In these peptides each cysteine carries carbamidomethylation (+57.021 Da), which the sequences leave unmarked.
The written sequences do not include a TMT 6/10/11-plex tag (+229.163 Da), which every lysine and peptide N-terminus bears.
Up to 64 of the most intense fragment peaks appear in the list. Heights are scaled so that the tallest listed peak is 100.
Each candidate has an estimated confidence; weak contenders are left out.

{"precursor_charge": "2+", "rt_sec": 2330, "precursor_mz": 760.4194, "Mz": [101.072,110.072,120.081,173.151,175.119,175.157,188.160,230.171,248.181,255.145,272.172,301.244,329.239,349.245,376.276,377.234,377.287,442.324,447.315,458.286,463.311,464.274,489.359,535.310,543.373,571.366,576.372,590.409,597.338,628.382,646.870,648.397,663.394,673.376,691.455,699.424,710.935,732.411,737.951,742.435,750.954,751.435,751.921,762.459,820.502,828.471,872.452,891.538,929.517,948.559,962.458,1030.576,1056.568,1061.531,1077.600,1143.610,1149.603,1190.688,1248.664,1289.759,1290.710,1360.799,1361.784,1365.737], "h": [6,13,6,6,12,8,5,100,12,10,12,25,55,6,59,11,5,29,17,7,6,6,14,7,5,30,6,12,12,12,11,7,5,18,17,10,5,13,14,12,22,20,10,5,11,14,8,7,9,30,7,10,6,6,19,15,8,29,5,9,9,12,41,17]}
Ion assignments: 101.072 imm Q, 120.081 imm F, 175.119 y1, 230.171 cleaved tag, 255.145 y2-NH3, 272.172 y2, 349.245 a1, 377.234 b1, 464.274 b2, 535.310 b3, 648.397 b4, 751.921 precursor-NH3++, 872.452 y8, 1056.568 y10, 1061.531 b8-NH3, 1143.610 y11, 1149.603 b9, 1248.664 b10
Putative peptide: FSAIQCAAAVPR (strong, 90%)
Modifications: only the fixed ones; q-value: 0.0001; Protein: DNA polymerase delta subunit 3 (Pold3, A0A8I6G366); Residues: 227-238; Taxon: Rattus norvegicus; Precursor neutral mass: 1518.824 Da; Residues whose order the peaks leave open: Q5-A9

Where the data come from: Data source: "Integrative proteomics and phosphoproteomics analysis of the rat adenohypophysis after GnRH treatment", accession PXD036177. Sample species: Rattus norvegicus. Recorded for this sample: material: adenohypophysis; multiplexed conditions: negative control and GnRH (gonadorelin) treated. The sample was digested using trypsin. Spectra from Q Exactive HF, fragmentation method HCD.